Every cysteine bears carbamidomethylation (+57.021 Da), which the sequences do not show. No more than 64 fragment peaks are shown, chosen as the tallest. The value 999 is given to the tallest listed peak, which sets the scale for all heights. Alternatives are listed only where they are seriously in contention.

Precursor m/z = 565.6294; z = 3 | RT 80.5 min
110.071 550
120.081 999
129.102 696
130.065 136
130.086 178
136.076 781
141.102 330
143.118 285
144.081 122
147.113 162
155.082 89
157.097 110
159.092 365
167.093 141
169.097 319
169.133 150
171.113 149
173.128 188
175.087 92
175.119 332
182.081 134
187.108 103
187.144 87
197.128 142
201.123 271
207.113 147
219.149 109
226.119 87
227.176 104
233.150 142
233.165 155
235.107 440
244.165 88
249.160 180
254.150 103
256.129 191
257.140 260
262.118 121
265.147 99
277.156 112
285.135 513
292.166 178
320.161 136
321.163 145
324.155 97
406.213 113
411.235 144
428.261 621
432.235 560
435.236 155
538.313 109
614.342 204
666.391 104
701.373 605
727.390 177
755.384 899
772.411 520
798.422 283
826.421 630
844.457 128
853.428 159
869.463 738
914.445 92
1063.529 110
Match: RFQPPEAPASWPGVR (confident)
Precursor error: -1.5 ppm; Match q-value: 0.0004; From protein: Neuroligin 2 (NLGN2, F1N104); Location: 83-97; Observed mass: 1693.866 Da; Order not fixed by the main ion series: R1-Q3, P5-E6, P12-V14
Ions assigned:
  120.081 F immonium
  755.384 b6
  869.463 y8
  129.102 internal-GV-CO
  826.421 b7
  428.261 y4
  701.373 y6
  432.235 b3
  772.411 y7
  159.092 W immonium
  175.119 y1
  141.102 internal-AP-CO
  169.097 internal-AP
  798.422 a7
  614.342 y5
  256.129 internal-PAS
  727.390 a6
  435.236 y8^2+
  411.235 y4-NH3
  144.081 b2-NH3^2+
  1063.529 b10-H2O
  157.097 internal-GV
  254.150 internal-PGV
  265.147 b4^2+
  324.155 internal-PPE
  155.082 internal-PG
  226.119 internal-QP

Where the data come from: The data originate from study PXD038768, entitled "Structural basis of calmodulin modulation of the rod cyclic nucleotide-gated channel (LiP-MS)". The analysed material came from Bos taurus. Sample details: material: rod outer segment membranes. Proteins were digested with trypsin. Instrument used: Orbitrap Exploris 480. Fragmentation used: HCD.